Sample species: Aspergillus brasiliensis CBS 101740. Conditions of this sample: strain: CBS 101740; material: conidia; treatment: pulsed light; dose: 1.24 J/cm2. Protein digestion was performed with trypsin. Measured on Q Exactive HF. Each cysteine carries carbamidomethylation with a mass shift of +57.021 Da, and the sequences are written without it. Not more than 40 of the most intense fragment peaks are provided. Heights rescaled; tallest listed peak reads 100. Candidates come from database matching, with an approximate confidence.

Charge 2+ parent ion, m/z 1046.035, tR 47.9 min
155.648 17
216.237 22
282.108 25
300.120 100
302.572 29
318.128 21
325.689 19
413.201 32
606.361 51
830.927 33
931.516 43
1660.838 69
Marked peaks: b3-H2O at 300.120; b3 at 318.128; b4-H2O at 413.201; y5 at 606.361; y16^2 at 830.927; y8 at 931.516; y16 at 1660.838
Call: (ac)-SSTIPTTSGGTQPLDPYKAK (60%)